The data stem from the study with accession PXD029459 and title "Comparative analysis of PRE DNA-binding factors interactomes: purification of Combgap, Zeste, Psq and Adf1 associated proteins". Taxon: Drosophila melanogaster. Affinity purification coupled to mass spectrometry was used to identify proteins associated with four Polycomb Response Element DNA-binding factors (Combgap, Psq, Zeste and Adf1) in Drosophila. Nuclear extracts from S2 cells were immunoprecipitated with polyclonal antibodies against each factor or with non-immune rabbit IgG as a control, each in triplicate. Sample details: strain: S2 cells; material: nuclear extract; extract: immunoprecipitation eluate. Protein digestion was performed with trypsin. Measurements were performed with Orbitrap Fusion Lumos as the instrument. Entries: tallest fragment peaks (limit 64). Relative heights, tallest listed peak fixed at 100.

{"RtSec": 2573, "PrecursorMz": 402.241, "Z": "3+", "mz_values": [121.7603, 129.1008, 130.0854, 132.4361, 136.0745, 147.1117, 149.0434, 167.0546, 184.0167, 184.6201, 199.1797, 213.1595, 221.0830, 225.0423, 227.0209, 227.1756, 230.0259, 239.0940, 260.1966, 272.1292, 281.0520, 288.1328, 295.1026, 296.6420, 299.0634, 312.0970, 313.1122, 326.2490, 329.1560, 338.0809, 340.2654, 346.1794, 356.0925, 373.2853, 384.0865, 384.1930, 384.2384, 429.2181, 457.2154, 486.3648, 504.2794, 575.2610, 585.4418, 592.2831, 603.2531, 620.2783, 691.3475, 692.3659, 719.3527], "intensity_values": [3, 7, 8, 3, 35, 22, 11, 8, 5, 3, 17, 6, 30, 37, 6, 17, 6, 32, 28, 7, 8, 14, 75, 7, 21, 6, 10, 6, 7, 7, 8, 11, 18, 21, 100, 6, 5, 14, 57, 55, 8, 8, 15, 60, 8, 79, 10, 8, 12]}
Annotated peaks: 129.1008 -> y1-H2O, 130.0854 -> y1-NH3, 136.0745 -> imm(Y), 147.1117 -> y1, 260.1966 -> y2, 329.1560 -> b3, 373.2853 -> y3, 429.2181 -> a4, 457.2154 -> b4, 486.3648 -> y4, 504.2794 -> QYVL internal, 585.4418 -> y5, 592.2831 -> a5, 603.2531 -> b5-NH3, 620.2783 -> b5, 691.3475 -> a6, 719.3527 -> b6
Sequence: DRGQYVLLIK, 99%
Formula: C55H93N15O15
Monoisotopic mass: 1203.6976 Da
Cleavages seen: 7 of 9